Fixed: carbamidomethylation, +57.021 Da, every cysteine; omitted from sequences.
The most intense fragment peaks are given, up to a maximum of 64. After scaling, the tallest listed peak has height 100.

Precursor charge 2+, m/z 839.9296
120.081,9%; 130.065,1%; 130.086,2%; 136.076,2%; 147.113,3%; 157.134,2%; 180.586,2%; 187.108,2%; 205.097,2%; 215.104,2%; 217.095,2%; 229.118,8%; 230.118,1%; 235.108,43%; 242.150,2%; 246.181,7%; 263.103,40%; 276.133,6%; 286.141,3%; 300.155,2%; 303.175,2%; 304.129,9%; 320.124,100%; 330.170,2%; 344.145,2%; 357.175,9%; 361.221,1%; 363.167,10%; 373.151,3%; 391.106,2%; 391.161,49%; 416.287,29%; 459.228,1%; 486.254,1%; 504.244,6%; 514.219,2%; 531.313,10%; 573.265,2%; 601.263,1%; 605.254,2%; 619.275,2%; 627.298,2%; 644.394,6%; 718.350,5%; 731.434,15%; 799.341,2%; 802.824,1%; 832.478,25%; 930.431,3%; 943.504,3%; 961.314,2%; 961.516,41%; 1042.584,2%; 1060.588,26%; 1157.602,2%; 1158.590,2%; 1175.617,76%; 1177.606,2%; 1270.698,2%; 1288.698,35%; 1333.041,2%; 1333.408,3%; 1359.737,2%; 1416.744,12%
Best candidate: DFGAIDVETSIN[Deamidated]GLVK 99%
Modified residues: deamidation on N12
Formula: C74H119N17O27
Theoretical neutral mass: 1677.8461 Da
Matched intensity: 90%
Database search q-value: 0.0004
Neutral mass: 1677.845 Da
Annotated peaks: b3 (320.124) | y11 (1175.617) | b4 (391.161) | a2 (235.108) | y9 (961.516) | b2 (263.103) | y12 (1288.698) | y4 (416.287) | y10 (1060.588) | y8 (832.478) | y7 (731.434) | y5 (531.313) | a4 (363.167) | internal-GAID (357.175) | imm. F (120.081) | internal-ID (229.118) | y2 (246.181) | internal-FGA (276.133) | y6 (644.394) | b5 (504.244) | y9-H2O (943.504) | internal-IN[Deamidated]G (286.141) | y1 (147.113) | b4-H2O (373.151) | b6 (619.275) | internal-AID (300.155) | internal-FG (205.097) | y13 (1359.737) | y11-NH3 (1158.590) | y11-H2O (1157.602) | internal-DVE (344.145) | internal-DV-CO (187.108) | internal-GAI (242.150) | y12-H2O (1270.698) | y1-NH3 (130.086) | internal-DV (215.104) | y10-H2O (1042.584) | b6-H2O (601.263)

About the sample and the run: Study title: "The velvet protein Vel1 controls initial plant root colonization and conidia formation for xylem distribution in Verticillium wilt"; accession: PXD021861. Taxonomy: Verticillium dahliae JR2. The sample: strain: JR2; material: mycelium; medium: potato dextrose medium; time: 72 h growth; extract: GFP-Trap affinity pull-down. Cleavage enzyme: trypsin. Tandem mass spectra were obtained on Q Exactive HF. Fragments with a clear isotope pattern were recalculated as singly charged ions.